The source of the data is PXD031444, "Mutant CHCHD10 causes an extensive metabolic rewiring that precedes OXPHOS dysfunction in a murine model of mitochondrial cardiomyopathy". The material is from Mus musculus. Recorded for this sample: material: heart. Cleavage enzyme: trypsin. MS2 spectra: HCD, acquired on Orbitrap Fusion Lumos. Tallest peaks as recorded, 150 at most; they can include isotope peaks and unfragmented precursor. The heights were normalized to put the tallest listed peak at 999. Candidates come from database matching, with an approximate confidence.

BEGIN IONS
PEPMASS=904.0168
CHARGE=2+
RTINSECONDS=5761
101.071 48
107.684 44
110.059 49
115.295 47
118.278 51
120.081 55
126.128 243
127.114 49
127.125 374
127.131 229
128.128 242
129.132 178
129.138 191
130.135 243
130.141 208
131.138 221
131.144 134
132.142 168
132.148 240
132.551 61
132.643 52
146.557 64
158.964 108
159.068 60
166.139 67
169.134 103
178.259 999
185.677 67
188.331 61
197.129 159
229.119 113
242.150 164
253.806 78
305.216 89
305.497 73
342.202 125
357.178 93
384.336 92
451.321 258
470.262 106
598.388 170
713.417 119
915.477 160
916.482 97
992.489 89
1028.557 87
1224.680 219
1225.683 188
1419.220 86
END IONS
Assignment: LDIQLPVISDDFK(+304.21) 0.99
Modified residues: a TMTpro tag on K13 | Taxon: Mus musculus
Annotated peaks:
imm. Q: 101.07
imm. F: 120.08
tag reporter: 126.13
tag reporter: 127.13
tag reporter: 127.13
tag reporter: 128.13
tag reporter: 129.13
tag reporter: 129.14
tag reporter: 130.14
tag reporter: 130.14
tag reporter: 131.14
tag reporter: 131.14
tag reporter: 132.14
tag reporter: 132.15
b2: 229.12
whole tag: 305.22
b3: 342.20
int DIQ: 357.18
y1: 451.32
b4: 470.26
y2: 598.39
y3: 713.42
y5: 915.48
y5 isotope: 916.48
y6: 1028.56
y8: 1224.68
y8 isotope: 1225.68